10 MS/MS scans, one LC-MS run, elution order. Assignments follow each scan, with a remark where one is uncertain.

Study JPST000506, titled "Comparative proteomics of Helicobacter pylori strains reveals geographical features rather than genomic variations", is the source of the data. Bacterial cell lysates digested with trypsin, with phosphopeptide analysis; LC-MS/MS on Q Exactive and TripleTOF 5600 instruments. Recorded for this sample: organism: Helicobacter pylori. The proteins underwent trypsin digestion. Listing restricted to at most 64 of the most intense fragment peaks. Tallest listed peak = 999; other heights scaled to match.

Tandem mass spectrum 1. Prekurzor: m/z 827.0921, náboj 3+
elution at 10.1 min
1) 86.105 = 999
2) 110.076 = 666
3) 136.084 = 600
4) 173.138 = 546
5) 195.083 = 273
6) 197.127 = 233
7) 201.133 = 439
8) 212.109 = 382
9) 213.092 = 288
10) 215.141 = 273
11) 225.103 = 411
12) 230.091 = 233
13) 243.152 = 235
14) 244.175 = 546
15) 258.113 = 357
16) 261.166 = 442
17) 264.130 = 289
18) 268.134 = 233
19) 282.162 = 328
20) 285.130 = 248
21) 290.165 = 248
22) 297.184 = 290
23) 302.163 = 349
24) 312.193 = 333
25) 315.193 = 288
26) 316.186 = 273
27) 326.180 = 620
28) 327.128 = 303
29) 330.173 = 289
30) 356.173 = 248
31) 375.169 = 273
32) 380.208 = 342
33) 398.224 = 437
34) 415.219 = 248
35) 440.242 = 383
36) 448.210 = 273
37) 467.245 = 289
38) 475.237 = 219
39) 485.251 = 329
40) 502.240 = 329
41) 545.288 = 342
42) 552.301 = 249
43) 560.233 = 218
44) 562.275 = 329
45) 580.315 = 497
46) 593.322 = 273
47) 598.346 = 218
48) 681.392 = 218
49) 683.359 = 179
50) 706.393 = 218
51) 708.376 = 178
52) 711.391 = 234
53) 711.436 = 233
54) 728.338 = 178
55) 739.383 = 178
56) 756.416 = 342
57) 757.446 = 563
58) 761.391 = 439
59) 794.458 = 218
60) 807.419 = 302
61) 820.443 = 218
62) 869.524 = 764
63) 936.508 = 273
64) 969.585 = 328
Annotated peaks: 244.175 is y2; 315.193 is y3; 593.322 is y5; 706.393 is y6; 807.419 is y7; 936.508 is y8; 261.166 is b2; 398.224 is b3; 485.251 is b4; 598.346 is b5; 711.436 is b6; 552.301 is y10-17^2; 243.152 is b2-18; 380.208 is b3-18; 467.245 is b4-18; 580.315 is b5-18; 794.458 is b7-18; 415.219 is internal ALET; 110.076 is imm(H)
Sequence: LFHSLLTSSATSNALETLFMAPK
Conf.: 0.85
Not ruled out: LFHSLLTSSATNSALETLFMAPK, 0.05
More than one sequence is compatible with the scan.
Mass error: -11.4 ppm
Share of listed intensity explained: 29%

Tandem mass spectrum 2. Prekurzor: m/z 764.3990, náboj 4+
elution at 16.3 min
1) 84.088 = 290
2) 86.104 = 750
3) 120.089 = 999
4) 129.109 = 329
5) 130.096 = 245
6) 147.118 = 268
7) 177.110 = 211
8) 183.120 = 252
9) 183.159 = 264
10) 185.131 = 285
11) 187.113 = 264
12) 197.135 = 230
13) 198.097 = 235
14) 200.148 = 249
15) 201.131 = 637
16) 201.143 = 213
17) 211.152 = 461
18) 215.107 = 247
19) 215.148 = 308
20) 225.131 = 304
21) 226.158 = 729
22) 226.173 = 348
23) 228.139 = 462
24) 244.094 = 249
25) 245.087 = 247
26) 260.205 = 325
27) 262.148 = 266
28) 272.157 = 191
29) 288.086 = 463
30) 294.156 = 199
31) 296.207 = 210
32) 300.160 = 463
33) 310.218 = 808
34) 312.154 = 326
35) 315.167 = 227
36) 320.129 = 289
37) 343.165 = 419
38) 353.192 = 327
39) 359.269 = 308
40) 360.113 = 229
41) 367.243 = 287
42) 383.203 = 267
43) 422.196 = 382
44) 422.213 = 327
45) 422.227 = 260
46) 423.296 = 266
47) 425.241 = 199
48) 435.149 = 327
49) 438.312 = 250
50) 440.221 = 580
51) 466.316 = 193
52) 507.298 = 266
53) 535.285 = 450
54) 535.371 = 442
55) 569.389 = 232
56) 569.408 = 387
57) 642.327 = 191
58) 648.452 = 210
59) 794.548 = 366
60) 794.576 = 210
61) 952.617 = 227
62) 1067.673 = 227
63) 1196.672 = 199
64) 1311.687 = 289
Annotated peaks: 147.118 is y1; 260.205 is y2; 359.269 is y3; 569.408 is y5; 794.548 is y7; 642.327 is b6; 225.131 is b2-18; 353.192 is b3-18; 440.221 is b4-18; 215.148 is a2
Sequence: ELQSLALDIN[+0.9840]IFGDDVDEDGVPKPIVIK as its M+1 isotope
Conf.: 0.30
Not ruled out: ELQSLALDINIFGDDVDEDGVPKPIVIK as its M+2 isotope, 0.25; ELQSLVLDINIFGDDVDEDGAPKPIVIK as its M+2 isotope, 0.05

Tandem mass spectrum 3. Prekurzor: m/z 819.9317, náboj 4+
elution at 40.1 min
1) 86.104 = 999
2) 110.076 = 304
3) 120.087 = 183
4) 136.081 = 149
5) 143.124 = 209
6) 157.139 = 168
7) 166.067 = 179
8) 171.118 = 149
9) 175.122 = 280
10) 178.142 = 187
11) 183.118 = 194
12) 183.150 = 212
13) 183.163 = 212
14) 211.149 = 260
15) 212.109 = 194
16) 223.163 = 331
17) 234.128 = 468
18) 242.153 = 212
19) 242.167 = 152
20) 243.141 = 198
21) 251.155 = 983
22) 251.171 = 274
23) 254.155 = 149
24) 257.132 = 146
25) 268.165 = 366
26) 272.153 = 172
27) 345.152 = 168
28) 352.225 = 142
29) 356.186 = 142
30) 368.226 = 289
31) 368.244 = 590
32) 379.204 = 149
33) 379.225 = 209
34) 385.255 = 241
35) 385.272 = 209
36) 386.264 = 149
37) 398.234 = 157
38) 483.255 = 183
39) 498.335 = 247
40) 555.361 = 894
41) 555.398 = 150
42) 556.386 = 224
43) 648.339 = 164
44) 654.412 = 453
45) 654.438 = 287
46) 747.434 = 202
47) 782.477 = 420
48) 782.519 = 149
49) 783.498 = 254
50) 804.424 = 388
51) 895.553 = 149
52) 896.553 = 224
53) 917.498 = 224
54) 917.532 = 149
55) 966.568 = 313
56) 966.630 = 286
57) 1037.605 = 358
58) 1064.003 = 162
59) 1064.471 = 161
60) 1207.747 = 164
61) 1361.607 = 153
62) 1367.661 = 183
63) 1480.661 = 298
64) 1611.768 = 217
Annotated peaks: 175.122 is y1; 385.255 is y3; 498.335 is y4; 555.361 is y5; 654.438 is y6; 782.477 is y7; 895.553 is y8; 966.630 is y9; 1207.747 is y12; 251.155 is b2; 379.204 is b3; 1367.661 is b11; 1611.768 is b13; 368.226 is y3-17; 1480.661 is b12-18; 223.163 is a2; 242.153 is internal GLA; 268.165 is internal GLP; 398.234 is internal IQVG; 896.553 is y8+i
Sequence: LHQQLDDMRETMIASEGIGLAAIQVGLPLR as its M+1 isotope
Conf.: 0.80
Not ruled out: LHQQ[+0.9840]LDDMRETMIASEGIGLAAIQVGLPLR, 0.05
Protein's organism: Helicobacter pylori

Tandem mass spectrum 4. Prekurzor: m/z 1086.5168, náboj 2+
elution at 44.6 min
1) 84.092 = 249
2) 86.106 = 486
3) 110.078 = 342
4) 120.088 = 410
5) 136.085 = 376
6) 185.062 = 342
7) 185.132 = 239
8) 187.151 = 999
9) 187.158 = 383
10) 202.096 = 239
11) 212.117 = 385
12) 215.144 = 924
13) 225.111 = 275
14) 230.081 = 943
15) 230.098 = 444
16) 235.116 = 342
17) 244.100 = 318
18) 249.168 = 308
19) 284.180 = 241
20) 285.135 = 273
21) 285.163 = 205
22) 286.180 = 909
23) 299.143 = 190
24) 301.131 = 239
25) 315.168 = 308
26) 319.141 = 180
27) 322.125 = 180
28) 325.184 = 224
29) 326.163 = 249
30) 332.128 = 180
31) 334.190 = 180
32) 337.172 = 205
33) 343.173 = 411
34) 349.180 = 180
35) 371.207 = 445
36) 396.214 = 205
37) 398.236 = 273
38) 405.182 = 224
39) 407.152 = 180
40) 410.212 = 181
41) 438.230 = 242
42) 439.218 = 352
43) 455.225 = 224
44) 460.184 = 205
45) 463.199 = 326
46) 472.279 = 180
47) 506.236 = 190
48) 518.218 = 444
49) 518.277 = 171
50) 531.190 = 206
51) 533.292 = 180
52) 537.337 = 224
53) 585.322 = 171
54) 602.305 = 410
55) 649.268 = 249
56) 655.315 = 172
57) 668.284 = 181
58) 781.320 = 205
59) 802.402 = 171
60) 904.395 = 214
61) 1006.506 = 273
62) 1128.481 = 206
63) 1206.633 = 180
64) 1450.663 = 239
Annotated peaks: 284.180 is y2; 371.207 is y3; 472.279 is y4; 585.322 is y5; 230.081 is b2; 343.173 is b3; 506.236 is b4; 455.225 is y4-17; 315.168 is a3
Sequence: NN[+0.9840]LYGMIFGLNSFDITSHK
Conf.: 0.65
Not ruled out: N[+0.9840]NLYGMIFGLNSFDITSHK, 0.15
These differ only in where the modification sits.

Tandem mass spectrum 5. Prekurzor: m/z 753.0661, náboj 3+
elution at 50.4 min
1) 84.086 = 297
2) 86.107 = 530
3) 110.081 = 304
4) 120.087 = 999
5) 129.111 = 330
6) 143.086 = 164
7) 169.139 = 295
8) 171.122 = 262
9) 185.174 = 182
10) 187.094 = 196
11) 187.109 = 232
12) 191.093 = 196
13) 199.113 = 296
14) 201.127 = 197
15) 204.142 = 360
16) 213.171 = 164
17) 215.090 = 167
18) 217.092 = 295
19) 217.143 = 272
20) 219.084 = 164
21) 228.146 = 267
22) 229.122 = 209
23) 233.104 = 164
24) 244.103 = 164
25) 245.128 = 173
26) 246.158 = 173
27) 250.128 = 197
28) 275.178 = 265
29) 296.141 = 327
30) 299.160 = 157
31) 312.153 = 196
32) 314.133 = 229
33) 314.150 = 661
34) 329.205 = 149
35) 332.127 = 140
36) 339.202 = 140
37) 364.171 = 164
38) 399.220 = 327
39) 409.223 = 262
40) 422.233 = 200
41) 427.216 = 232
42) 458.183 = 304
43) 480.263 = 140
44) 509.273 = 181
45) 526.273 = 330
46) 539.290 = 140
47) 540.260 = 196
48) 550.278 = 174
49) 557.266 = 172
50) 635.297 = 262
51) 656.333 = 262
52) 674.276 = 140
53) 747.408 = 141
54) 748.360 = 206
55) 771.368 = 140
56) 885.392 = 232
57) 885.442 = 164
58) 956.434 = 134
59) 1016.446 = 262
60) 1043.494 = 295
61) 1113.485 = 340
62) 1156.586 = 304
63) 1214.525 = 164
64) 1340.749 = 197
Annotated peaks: 246.158 is y2; 635.297 is y5; 748.360 is y6; 885.442 is y7; 956.434 is y8; 1043.494 is y9; 1156.586 is y10; 1340.749 is y12; 747.408 is b6; 228.146 is y2-18; 229.122 is y2-17; 244.103 is y4-17^2; 339.202 is b3-17
Sequence: KLNYVEAVALISAHIMEEAR
Conf.: 0.90
Mass error: -7.6 ppm
Share of listed intensity explained: 17%
Protein's organism: Helicobacter pylori

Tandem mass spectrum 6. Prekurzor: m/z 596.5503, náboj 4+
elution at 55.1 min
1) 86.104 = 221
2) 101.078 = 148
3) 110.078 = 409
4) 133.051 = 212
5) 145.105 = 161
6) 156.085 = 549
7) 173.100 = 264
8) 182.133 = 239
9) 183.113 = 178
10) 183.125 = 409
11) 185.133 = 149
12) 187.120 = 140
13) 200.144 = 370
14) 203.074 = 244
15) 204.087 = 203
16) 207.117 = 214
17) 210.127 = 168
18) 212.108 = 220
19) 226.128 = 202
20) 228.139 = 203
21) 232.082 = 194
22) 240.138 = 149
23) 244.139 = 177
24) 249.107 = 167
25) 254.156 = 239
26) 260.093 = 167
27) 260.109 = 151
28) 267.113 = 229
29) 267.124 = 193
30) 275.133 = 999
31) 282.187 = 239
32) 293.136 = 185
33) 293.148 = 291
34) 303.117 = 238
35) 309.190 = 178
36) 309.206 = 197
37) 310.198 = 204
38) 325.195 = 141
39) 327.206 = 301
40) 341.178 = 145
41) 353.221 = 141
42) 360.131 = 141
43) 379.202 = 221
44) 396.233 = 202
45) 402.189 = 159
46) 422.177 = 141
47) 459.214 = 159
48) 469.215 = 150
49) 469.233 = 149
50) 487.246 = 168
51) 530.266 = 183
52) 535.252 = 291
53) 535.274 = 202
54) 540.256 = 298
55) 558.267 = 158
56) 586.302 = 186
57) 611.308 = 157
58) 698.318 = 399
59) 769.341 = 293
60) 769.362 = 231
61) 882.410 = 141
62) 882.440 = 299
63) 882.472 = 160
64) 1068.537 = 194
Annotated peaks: 226.128 is y3^2
Sequence: [+57.0215]-YRVFDFTGVNDYVKGNYLR
Conf.: 0.20
Not ruled out: YRVFDFTGVNDYVK[+57.0215]GNYLR, 0.05; NPQPNLFSILDNGDIATNNPTK, 0.05

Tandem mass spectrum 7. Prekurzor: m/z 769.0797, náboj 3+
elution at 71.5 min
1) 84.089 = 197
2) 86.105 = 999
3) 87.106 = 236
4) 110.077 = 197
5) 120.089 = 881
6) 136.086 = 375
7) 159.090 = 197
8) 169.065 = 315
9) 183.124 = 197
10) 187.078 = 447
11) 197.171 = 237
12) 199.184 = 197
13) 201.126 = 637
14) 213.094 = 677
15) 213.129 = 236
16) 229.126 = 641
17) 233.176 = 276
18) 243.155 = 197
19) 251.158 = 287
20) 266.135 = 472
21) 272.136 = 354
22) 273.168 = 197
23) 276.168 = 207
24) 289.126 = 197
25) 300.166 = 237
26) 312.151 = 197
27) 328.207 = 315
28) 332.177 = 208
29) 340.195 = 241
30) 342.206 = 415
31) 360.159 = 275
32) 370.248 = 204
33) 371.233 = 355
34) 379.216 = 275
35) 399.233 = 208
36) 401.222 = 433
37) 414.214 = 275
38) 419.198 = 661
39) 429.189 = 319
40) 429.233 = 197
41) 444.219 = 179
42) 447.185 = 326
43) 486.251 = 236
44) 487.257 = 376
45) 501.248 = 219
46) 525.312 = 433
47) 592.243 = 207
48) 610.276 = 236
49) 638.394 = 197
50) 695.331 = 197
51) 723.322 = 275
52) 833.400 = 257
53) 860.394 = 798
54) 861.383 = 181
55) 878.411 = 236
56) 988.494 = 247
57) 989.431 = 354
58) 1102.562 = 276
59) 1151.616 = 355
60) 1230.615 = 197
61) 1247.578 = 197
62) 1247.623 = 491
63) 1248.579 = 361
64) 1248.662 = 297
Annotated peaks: 525.312 is y4; 638.394 is y5; 401.222 is y6^2; 1247.623 is y10; 187.078 is b2; 300.166 is b3; 370.248 is y3-18; 371.233 is y3-17; 1230.615 is y10-17; 169.065 is b2-18; 486.251 is b5-18
Sequence: EGLFGVDILIPDFSYLHQIK as its M+1 isotope
Conf.: 0.45
Not ruled out: EGLFGVNILIPDFSYLHQIK as its M+2 isotope, 0.20; EGLFGVN[+0.9840]ILIPDFSYLHQIK as its M+1 isotope, 0.20

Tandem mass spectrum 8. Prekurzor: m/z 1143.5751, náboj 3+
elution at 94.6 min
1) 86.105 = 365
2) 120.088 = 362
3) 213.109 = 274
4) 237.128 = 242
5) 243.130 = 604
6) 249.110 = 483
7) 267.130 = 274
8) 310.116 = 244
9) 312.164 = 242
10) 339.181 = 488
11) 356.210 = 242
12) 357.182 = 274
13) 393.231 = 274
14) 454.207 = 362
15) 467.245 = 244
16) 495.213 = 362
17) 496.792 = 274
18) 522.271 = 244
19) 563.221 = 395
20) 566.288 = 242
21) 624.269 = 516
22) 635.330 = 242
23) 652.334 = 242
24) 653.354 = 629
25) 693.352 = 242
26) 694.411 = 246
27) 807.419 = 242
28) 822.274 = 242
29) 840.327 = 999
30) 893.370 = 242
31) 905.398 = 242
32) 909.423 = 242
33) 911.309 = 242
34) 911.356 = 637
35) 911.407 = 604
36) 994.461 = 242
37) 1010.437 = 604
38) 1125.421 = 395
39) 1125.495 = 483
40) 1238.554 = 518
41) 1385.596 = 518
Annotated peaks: 653.354 is y5; 495.213 is b4; 624.269 is b5; 840.327 is b7; 911.356 is b8; 1010.437 is b9; 1125.495 is b10; 563.221 is b10^2; 1238.554 is b11; 1385.596 is b12; 522.271 is y4-18; 635.330 is y5-18; 893.370 is b8-18; 911.407 is b16-17^2; 243.130 is internal IE
Sequence: VEEHETDAVDLFLILNQINQLNQVIETYK
Conf.: 0.90
Mass error: -13.9 ppm
Share of listed intensity explained: 50%
Protein's organism: Helicobacter pylori

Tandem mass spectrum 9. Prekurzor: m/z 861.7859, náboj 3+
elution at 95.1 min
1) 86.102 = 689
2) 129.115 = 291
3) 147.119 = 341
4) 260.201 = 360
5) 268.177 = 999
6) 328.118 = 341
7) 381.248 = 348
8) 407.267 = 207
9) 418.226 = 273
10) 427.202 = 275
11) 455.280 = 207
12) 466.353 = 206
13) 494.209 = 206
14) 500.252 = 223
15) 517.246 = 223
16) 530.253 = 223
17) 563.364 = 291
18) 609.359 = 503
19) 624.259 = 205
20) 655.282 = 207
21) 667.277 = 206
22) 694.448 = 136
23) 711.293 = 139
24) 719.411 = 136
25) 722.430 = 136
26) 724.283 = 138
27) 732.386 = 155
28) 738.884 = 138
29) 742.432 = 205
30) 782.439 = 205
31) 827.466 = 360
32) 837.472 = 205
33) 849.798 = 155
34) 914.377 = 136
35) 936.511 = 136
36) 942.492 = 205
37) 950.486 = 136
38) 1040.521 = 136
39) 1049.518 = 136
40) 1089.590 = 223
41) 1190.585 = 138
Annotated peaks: 260.201 is y2; 827.466 is y7; 942.492 is y8; 1190.585 is y10; 381.248 is b4; 609.359 is b6; 722.430 is b7; 837.472 is b8; 694.448 is a7; 455.280 is internal ILDL
Sequence: PAVILDLDETVLNTFDYAGYLIK
Conf.: 0.90
Mass error: -6.2 ppm
Share of listed intensity explained: 26%

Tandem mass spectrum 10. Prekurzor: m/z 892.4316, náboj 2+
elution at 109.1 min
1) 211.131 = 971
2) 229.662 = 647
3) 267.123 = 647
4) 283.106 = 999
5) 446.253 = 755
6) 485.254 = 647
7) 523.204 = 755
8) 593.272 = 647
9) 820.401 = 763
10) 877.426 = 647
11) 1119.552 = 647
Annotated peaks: 593.272 is y5; 820.401 is y7; 877.426 is y8; 1119.552 is y11
Sequence: LEHERGNAGNIESQ[+0.9840]TK
Conf.: 0.25
Not ruled out: LEHERGNAGN[+0.9840]IESQTK, 0.25; LEHERGNAGNIESQTK as its M+1 isotope, 0.20; LEHERGN[+0.9840]AGNIESQTK, 0.05